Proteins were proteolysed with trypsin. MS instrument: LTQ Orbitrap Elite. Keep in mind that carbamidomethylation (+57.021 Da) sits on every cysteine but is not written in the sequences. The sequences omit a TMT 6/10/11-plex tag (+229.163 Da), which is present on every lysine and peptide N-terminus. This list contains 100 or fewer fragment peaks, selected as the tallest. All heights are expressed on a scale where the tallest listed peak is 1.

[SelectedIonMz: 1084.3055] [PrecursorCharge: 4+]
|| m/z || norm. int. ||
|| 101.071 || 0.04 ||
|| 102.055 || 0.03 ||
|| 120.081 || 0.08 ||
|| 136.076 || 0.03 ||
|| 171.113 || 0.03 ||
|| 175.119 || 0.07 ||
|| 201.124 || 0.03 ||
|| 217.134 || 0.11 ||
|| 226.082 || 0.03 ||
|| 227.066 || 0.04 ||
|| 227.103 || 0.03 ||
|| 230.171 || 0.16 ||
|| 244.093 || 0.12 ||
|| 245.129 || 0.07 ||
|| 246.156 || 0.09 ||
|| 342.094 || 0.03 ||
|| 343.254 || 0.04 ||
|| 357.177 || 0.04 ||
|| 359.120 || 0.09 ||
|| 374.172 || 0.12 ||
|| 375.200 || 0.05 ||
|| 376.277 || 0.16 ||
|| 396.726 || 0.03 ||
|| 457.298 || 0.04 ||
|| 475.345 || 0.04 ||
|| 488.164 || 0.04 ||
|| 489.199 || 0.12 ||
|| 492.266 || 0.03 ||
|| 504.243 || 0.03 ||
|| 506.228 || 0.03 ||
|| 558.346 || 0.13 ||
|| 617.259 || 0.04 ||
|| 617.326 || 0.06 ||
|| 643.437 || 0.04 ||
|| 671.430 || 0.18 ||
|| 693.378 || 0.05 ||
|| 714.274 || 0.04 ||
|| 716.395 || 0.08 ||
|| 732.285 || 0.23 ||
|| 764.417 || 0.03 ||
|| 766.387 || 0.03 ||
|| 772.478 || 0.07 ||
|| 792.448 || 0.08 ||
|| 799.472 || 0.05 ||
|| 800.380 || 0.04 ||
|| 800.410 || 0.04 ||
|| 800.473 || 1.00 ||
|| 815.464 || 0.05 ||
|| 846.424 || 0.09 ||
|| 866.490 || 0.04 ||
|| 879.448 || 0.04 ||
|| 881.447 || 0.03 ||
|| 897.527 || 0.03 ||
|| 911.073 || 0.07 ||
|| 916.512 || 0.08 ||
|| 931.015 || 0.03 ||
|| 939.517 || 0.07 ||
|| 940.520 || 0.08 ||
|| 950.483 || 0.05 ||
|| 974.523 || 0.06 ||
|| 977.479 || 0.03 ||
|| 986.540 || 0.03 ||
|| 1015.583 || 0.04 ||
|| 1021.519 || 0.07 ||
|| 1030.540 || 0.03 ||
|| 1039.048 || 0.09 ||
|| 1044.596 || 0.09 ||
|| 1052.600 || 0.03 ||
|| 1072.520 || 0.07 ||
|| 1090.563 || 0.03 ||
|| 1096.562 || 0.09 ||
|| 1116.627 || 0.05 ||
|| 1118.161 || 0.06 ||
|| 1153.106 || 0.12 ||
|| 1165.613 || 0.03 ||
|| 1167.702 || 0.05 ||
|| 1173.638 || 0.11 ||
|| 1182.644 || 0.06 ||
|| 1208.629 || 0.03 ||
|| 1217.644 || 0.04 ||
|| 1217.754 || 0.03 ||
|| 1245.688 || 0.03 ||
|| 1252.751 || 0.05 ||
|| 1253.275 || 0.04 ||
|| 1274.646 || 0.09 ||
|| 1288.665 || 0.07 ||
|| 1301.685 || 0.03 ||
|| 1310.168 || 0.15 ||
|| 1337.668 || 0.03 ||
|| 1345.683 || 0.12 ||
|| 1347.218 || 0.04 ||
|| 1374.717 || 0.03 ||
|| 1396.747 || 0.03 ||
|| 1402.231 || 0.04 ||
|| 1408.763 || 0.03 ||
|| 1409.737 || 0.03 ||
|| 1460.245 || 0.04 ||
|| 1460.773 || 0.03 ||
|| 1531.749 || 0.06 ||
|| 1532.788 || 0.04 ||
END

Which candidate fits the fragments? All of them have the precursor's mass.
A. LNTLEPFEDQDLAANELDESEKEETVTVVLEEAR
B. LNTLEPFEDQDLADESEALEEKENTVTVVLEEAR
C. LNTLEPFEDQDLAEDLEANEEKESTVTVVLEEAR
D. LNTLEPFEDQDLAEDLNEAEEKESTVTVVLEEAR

A, LNTLEPFEDQDLAANELDESEKEETVTVVLEEAR. Count the b and y ions that match: 31 for A, 23 for B, 24 for C and 24 for D.

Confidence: 0.99
Peak identities: [(101.071, "immonium Q"), (102.055, "immonium E"), (120.081, "immonium F"), (175.119, "y1"), (201.124, "TV internal"), (217.134, "PF-CO internal"), (227.103, "EP internal"), (230.171, "whole tag"), (244.093, "DQ internal"), (245.129, "PF internal"), (246.156, "y2"), (343.254, "b1"), (357.177, "QDL internal"), (359.120, "DQD internal"), (374.172, "EPF internal"), (375.200, "y3"), (457.298, "b2"), (488.164, "EDQD internal"), (489.199, "PFED internal"), (504.243, "y4"), (558.346, "b3"), (617.259, "PFEDQ internal"), (617.326, "y5"), (643.437, "a4"), (671.430, "b4"), (716.395, "y6"), (732.285, "PFEDQD internal"), (772.478, "a5"), (800.473, "b5"), (815.464, "y7"), (866.490, "y13(2+)"), (897.527, "b6"), (916.512, "y8"), (931.015, "y14(2+)"), (974.523, "y15(2+)"), (1015.583, "y9"), (1030.540, "y16-NH3(2+)"), (1039.048, "y16(2+)"), (1044.596, "b7"), (1096.562, "y17(2+)"), (1116.627, "y10"), (1153.106, "y18(2+)"), (1173.638, "b8"), (1208.629, "y19-H2O(2+)"), (1274.646, "y20(2+)"), (1288.665, "b9"), (1310.168, "y21(2+)"), (1345.683, "y22(2+)"), (1374.717, "y12"), (1402.231, "y23(2+)"), (1531.749, "b11")]